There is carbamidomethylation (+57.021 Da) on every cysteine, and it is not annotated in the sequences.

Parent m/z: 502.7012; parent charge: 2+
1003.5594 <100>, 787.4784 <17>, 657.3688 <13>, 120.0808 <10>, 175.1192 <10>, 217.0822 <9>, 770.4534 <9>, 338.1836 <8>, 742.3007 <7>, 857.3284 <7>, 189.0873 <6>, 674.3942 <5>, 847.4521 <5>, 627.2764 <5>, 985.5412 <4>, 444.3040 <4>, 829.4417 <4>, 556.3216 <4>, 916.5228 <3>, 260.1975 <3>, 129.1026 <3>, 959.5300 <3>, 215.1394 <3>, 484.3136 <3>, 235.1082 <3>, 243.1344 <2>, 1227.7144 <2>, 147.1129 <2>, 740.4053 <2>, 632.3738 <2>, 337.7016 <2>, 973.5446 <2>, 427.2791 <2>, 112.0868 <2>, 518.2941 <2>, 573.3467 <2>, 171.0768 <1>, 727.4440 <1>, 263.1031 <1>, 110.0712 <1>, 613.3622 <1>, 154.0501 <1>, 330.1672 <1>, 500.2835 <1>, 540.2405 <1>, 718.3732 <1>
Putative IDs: {"FDDSSDYR": 0.99}
Calculated monoisotopic mass: 1003.3883 Da; Matched intensity: 19%; Backbone bonds with an ion: 6 of 7; Precursor neutral mass: 1003.388 Da
Assignments:
imm(F)	120.08
y1	175.12
y2	338.18
y6	742.30
y7	857.33
y5	627.28
a2	235.11
imm(R-NH3)	112.09
b2	263.10
y4	540.24
Probably co-isolated: SEITELRR (2+), giving b2 217.08, b3 330.17, y3 444.30, y4 573.35, y5 674.39, y6 787.48, b7 829.44, y7 916.52

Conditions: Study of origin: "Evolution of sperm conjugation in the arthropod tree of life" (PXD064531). The sample: organism: Cuerna striata; material: spermatostyles (pooled from several males); extract: SDS-PAGE gel slice, in-gel tryptic digest; fraction: gel slice 4. Enzyme: trypsin. What were the spectra measured on? Orbitrap Fusion Lumos.